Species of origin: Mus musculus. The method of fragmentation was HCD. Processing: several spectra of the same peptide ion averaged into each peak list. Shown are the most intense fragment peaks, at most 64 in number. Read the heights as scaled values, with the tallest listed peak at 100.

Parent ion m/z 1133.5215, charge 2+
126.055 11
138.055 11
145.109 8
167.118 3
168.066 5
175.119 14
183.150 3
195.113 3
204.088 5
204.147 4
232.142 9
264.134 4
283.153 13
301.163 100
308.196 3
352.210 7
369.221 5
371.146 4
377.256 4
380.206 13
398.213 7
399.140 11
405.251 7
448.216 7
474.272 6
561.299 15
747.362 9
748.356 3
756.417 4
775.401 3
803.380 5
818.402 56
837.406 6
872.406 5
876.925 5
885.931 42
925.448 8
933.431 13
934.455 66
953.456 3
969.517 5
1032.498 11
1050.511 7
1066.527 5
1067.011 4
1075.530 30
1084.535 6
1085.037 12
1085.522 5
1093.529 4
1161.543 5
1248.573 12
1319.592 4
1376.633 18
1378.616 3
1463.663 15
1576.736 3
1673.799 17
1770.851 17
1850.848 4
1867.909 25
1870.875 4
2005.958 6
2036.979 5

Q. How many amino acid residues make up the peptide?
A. Length: 21 residues.

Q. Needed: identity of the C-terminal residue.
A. R = arginine.

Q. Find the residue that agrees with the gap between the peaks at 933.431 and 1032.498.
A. The gap equals 99.067 and corresponds to valine (V), which has a residue mass of 99.068.

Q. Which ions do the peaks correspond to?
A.
145.109 → tag ion
167.118 → int PP-CO
175.119 → y1+
195.113 → int PP
204.147 → a1+
232.142 → b1+
301.163 → b2-H3PO4+
308.196 → int PPL
371.146 → a2+
398.213 → b3-H3PO4+
399.140 → b2+
405.251 → int PPPL
448.216 → y4+
561.299 → y5+
747.362 → y7+
748.356 → y7+ isotope
803.380 → b6+
818.402 → y8+
837.406 → y17++
872.406 → b7-H2O+
876.925 → y18-H2O++
885.931 → y18++
925.448 → y19-H2O++
933.431 → y9+
934.455 → y19++
1032.498 → y10+
1084.535 → prec-H3PO4++
1085.037 → prec-H3PO4++ isotope
1085.522 → prec-H3PO4++ 2nd isotope
1161.543 → y11+
1248.573 → y12+
1376.633 → y14+
1463.663 → y15+
1673.799 → y17+
1770.851 → y18+
1867.909 → y19+

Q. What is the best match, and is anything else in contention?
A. [iTRAQ4plex]-SS[Phospho]PPPLSGASEVDAGELGSER
ID confidence: 99%

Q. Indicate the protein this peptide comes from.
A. Protein C-mannosyl-transferase DPY19L1 (Dpy19l1, A6X919), residues 22 to 42.

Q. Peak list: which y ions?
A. y1, y4, y5, y7, y8, y9, y10, y11, y12, y14, y15, y17, y18 and y19.

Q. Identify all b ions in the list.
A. b1, b2 and b6.

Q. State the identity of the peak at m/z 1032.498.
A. The annotation at m/z 1032.498 is y10+, which stands for the last 10 residues (VDAGELGSER), charge 1+.